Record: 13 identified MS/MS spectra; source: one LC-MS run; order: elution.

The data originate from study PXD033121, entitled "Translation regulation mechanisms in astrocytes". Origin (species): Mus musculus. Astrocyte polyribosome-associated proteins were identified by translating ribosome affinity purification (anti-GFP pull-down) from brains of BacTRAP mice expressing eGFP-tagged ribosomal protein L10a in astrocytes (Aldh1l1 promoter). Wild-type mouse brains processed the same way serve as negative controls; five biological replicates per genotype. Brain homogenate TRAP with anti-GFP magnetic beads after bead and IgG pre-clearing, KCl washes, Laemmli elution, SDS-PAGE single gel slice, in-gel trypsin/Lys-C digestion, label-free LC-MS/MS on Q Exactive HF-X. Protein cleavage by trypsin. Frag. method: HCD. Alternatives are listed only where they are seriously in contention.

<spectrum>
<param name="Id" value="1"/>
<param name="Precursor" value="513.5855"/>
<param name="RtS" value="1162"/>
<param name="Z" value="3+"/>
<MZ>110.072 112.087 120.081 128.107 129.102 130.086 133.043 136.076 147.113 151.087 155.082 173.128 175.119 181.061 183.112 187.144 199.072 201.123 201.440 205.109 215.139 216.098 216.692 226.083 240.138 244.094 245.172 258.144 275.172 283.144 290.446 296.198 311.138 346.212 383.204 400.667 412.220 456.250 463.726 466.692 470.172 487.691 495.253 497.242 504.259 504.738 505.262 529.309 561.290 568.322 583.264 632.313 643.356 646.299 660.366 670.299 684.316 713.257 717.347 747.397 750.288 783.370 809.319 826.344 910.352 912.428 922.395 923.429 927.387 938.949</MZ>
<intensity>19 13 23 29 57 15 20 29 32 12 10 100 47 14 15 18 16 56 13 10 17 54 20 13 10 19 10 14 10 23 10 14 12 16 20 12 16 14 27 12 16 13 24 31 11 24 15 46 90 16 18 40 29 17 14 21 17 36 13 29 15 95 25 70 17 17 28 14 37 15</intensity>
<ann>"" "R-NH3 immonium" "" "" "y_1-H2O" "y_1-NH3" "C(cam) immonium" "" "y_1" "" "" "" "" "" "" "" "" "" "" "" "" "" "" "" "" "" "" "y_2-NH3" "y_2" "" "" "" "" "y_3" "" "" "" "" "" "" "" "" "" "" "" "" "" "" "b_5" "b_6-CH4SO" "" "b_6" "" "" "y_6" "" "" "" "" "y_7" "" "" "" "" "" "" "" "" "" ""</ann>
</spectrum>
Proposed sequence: M[Oxidation]RTGVAC[Carbamidomethyl]SVSQAQK (prob. 90%)
Cleavages seen: 7 of 13; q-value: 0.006

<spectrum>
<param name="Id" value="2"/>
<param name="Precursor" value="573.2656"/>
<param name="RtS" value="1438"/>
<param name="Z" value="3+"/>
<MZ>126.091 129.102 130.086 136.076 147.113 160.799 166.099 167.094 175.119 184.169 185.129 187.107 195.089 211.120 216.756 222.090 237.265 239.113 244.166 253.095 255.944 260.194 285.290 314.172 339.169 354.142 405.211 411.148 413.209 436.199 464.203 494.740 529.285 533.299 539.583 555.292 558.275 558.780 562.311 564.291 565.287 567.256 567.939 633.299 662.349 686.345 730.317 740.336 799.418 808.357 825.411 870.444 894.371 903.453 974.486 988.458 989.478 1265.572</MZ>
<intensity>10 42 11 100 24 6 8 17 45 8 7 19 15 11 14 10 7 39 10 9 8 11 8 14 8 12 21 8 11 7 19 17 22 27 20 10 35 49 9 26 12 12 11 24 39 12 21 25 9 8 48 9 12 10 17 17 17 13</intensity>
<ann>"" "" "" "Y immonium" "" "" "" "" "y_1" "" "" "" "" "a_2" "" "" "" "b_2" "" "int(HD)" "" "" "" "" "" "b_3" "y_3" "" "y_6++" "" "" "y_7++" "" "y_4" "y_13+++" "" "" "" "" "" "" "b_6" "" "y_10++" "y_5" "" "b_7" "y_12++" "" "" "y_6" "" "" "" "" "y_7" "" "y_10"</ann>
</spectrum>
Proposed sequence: THDVGGYYYEKTER (prob. 99%)
Cleavages seen: 11 of 13; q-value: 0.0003; Taxon: Mus musculus

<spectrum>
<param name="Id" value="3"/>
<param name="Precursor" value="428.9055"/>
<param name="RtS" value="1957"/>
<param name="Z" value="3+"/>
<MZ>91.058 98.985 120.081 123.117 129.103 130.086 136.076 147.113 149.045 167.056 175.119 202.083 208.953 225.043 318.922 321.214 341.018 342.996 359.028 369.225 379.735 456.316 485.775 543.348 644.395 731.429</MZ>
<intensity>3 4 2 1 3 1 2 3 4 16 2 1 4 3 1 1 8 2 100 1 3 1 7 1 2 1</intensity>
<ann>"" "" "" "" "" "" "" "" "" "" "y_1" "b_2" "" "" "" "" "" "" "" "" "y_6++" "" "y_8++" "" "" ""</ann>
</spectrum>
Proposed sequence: NSLPDSVQIRR (prob. 90%)
Cleavages seen: 4 of 10; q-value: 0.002; Taxon: Mus musculus

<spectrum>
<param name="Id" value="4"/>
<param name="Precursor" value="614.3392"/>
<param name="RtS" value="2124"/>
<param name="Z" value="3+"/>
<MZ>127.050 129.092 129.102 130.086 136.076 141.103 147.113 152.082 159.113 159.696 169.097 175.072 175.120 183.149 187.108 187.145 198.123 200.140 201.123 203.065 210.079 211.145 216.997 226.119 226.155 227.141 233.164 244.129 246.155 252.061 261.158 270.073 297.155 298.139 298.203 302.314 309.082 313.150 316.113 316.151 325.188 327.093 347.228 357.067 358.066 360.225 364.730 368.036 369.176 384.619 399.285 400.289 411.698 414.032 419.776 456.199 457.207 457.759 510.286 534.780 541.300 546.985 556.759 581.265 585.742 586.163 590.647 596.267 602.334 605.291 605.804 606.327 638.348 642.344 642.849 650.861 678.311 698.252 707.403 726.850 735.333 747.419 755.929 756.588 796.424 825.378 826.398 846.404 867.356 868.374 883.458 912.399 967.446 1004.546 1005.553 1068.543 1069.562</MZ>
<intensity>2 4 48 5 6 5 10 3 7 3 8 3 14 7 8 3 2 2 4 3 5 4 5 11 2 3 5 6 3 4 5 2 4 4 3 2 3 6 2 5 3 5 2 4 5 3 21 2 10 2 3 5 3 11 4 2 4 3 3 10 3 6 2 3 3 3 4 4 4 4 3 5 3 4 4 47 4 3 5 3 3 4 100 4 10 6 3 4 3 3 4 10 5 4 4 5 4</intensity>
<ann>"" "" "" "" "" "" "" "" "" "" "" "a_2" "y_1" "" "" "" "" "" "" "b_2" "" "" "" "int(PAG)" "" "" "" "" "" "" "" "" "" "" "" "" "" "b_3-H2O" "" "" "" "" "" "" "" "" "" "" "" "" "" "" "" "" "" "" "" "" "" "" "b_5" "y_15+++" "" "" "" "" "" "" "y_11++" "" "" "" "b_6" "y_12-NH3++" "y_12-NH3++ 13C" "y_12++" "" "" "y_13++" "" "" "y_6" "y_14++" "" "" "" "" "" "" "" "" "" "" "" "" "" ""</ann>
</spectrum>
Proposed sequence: SDKPIPAGTARPNTFLR (prob. 90%)
Cleavages seen: 7 of 16; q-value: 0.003; Taxon: Mus musculus

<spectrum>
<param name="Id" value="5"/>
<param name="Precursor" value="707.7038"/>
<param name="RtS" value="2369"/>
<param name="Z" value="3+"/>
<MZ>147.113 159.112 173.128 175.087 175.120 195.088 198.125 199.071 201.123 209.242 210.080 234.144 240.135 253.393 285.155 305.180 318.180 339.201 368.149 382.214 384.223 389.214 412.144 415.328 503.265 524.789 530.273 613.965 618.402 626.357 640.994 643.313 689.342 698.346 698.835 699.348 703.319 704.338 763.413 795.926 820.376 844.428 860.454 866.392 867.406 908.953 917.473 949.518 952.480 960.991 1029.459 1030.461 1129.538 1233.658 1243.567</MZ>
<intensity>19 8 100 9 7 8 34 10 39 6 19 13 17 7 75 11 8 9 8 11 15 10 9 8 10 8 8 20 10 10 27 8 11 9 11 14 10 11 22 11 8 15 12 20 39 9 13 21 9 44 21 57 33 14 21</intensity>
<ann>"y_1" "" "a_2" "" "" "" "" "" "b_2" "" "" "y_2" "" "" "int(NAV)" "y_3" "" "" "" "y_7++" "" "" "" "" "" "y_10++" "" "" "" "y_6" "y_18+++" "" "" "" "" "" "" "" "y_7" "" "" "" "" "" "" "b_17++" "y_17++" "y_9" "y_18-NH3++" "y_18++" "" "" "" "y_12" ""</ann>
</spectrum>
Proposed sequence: SLSDEDLKNAVSVHHALASK (prob. 99%)
Cleavages seen: 10 of 19; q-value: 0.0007; Taxon: Mus musculus

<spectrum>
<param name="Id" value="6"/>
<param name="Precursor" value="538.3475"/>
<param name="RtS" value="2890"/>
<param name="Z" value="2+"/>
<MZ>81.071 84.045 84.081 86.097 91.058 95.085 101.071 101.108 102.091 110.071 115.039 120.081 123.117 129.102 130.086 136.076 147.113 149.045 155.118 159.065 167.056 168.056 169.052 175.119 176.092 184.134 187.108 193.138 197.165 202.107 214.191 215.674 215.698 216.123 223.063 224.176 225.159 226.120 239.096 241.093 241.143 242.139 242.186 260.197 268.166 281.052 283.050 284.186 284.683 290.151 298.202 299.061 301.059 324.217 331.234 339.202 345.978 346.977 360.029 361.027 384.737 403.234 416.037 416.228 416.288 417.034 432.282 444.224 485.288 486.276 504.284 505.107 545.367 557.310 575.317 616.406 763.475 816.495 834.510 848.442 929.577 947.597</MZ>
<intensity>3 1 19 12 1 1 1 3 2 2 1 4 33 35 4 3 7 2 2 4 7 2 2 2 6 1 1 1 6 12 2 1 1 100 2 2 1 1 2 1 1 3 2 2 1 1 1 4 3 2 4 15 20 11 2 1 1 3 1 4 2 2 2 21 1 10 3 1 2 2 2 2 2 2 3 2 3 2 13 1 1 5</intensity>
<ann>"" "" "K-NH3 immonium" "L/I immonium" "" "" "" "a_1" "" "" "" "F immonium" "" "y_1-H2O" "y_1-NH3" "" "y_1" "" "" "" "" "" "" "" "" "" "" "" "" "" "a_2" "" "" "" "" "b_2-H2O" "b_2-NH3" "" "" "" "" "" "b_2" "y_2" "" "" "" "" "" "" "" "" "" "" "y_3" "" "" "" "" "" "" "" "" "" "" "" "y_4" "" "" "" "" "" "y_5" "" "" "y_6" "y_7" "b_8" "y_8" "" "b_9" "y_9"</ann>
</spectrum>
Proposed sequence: KIAFAITAIK (prob. 99%)
Cleavages seen: 9 of 9; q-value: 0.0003

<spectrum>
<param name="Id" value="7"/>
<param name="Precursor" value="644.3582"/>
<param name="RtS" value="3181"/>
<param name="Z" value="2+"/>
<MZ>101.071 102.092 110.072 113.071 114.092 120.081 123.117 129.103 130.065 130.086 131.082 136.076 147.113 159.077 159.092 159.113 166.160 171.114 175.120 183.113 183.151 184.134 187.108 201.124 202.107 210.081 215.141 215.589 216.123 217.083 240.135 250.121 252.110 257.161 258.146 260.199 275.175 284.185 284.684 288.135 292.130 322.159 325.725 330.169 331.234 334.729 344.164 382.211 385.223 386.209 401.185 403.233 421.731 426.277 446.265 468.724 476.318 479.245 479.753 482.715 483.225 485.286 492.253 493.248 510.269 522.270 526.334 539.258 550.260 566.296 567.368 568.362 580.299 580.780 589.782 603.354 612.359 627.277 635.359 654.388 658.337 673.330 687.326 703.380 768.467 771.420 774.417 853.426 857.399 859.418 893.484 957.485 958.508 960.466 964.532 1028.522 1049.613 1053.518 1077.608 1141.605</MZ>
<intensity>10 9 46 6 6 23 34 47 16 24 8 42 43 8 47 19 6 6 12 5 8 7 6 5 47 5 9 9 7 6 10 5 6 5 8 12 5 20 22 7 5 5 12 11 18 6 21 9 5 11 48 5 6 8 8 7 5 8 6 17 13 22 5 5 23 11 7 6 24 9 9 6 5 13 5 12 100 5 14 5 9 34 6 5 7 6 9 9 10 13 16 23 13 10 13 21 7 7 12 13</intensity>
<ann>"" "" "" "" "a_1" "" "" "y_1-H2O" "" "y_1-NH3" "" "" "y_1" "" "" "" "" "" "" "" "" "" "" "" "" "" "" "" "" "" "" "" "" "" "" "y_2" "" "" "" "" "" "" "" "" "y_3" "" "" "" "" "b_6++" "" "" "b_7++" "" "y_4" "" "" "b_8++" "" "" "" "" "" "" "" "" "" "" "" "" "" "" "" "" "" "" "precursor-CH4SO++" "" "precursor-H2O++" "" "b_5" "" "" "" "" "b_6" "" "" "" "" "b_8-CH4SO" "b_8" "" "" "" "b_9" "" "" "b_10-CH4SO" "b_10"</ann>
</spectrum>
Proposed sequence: [Acetyl]-VRM[Oxidation]NVLADALK (prob. 98%)
Cleavages seen: 6 of 10; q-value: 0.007; Taxon: Mus musculus

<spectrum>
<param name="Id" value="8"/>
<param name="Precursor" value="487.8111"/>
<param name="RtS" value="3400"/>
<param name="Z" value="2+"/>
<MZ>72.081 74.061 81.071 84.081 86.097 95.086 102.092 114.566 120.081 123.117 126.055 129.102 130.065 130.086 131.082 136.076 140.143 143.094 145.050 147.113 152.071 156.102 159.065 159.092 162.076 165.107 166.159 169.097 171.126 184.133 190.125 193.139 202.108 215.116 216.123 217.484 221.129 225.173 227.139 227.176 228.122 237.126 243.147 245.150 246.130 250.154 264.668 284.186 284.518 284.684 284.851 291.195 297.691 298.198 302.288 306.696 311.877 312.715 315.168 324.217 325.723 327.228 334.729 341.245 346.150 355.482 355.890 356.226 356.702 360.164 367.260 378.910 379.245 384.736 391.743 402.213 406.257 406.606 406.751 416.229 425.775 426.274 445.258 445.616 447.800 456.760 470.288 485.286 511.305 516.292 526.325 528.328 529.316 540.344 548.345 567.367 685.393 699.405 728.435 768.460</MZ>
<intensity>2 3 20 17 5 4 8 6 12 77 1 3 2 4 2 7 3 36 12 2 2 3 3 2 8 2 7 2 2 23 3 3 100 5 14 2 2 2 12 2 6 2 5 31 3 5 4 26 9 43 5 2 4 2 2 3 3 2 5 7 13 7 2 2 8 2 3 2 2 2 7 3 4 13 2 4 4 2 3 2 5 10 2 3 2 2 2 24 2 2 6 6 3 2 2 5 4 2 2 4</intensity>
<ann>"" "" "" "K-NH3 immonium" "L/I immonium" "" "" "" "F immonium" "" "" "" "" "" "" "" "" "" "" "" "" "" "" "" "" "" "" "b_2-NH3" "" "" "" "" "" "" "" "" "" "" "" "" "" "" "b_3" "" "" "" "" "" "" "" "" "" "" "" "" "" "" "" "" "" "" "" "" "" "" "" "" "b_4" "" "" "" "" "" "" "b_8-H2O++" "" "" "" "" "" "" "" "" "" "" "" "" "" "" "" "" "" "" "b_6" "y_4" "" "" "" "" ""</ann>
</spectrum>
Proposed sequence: GKGLALFIR (prob. 90%)
Cleavages seen: 4 of 8; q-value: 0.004; Taxon: Mus musculus

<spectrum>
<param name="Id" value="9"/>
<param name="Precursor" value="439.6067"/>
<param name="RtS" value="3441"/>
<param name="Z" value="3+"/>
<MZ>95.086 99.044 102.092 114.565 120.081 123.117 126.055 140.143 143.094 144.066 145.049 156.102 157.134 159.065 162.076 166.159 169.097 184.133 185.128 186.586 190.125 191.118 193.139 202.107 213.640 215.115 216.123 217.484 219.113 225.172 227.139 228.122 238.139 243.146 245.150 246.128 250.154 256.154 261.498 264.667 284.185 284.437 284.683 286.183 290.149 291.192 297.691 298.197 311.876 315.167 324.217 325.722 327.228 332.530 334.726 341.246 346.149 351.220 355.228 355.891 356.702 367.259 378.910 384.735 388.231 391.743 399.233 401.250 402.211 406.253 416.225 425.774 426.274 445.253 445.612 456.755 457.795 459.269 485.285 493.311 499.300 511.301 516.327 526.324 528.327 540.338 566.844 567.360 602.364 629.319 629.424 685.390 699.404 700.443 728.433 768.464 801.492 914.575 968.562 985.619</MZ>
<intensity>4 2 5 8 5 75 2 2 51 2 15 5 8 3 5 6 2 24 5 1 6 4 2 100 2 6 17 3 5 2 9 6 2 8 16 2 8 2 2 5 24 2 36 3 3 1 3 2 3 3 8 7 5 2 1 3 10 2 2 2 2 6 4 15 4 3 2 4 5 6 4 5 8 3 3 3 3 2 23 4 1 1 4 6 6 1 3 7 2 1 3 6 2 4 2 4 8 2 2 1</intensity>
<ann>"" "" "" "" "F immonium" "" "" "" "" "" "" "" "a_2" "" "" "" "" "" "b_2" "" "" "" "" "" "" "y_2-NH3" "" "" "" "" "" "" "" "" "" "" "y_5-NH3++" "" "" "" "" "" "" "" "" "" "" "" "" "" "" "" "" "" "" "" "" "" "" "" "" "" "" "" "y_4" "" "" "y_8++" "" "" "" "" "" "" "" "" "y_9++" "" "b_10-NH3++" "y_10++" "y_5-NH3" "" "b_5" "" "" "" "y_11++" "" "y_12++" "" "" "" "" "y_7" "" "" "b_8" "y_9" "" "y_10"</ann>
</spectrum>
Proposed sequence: IAFAITAIKGVGR (prob. 90%)
Cleavages seen: 8 of 12; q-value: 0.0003

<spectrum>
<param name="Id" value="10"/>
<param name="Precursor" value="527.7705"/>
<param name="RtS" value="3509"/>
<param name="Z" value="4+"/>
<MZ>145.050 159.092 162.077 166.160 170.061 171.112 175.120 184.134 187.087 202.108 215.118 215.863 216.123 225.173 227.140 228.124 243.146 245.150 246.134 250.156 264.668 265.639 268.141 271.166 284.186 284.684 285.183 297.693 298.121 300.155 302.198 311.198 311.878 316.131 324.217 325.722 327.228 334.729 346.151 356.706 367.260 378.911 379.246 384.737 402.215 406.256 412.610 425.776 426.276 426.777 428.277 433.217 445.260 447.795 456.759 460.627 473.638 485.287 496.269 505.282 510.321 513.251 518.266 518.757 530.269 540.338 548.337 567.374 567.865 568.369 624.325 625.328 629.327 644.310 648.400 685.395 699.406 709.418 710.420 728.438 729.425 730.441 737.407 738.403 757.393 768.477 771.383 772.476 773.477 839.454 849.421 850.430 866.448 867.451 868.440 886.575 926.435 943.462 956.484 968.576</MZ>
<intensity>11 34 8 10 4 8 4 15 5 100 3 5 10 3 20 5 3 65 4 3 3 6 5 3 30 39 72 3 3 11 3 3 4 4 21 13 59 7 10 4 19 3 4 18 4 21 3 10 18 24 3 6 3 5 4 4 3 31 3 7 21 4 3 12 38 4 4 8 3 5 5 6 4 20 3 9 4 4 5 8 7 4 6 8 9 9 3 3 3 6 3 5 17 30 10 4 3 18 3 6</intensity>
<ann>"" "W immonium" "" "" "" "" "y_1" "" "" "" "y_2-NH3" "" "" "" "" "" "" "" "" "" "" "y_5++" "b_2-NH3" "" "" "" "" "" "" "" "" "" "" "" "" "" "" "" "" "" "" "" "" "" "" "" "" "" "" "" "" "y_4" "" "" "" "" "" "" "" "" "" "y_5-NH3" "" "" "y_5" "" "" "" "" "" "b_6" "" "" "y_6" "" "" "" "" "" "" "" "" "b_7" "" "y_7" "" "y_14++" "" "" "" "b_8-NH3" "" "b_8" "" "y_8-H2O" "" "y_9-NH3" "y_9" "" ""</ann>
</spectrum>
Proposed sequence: QRPGQGLEWIGEINPSNGR (prob. 99%)
Cleavages seen: 10 of 18; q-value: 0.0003

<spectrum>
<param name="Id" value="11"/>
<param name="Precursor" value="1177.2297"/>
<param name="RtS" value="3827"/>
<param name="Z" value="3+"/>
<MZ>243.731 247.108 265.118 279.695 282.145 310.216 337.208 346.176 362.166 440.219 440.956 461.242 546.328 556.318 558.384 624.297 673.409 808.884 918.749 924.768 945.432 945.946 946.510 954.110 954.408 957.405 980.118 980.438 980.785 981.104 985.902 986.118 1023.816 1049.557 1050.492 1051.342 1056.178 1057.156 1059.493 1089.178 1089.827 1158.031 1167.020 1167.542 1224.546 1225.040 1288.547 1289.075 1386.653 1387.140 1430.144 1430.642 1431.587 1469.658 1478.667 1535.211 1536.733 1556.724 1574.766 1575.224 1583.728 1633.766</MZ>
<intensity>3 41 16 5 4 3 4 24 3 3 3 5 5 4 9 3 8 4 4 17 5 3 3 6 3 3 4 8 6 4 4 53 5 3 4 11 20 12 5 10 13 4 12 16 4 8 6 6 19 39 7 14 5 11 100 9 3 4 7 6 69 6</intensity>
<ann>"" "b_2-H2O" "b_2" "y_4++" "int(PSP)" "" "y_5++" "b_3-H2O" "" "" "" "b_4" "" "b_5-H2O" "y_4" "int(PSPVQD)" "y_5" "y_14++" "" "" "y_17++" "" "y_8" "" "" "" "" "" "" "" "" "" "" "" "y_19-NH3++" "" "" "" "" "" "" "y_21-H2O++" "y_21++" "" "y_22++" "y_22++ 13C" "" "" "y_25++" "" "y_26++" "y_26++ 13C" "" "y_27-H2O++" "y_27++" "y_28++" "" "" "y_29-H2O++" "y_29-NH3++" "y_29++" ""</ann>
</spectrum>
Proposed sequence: YTVPLPSPVQDSENLSGESGSFYEGTDDKVRR (prob. 90%)
Cleavages seen: 13 of 31; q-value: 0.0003; Taxon: Mus musculus

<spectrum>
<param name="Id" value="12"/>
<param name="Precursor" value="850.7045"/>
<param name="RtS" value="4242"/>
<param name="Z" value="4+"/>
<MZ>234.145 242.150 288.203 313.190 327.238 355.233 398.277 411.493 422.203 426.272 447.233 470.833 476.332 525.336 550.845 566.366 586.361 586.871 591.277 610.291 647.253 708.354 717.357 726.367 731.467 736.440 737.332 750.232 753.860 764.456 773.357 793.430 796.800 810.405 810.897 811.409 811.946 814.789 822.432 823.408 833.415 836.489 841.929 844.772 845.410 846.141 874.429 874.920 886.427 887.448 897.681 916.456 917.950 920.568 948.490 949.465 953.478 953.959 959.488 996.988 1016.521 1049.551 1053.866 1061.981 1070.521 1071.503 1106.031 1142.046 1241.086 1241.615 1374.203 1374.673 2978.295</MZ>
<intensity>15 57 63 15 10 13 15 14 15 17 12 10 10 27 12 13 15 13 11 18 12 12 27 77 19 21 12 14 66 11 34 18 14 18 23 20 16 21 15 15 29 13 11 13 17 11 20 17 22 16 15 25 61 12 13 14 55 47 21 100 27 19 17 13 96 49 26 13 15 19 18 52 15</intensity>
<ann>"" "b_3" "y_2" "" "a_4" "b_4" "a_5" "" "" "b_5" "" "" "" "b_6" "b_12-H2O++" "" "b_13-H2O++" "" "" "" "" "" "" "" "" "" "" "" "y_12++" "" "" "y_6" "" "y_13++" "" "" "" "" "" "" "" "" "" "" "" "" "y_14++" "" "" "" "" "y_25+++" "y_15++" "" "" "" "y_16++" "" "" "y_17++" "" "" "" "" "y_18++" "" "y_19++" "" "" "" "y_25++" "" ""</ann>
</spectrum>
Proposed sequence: GALLAVKPLGPTAAFSASQIPSEREDVQYDLR (prob. 90%)
Cleavages seen: 15 of 31; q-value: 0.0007; Taxon: Mus musculus

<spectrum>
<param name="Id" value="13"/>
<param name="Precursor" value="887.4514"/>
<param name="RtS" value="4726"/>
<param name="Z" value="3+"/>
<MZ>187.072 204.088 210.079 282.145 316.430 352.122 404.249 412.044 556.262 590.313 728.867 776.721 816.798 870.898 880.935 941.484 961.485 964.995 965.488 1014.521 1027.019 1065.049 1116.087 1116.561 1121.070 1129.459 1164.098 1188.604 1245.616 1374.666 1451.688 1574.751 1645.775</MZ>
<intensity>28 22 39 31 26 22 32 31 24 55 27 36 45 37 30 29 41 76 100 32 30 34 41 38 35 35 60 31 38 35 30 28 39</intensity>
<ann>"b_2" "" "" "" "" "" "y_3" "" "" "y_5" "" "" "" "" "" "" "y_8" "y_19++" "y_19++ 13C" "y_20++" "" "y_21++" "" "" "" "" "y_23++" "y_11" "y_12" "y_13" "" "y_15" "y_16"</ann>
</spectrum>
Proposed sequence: ADFPTTVGLLAAEEGGGLELEGEKEK (prob. 99%)
Cleavages seen: 13 of 25; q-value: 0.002; Taxon: Mus musculus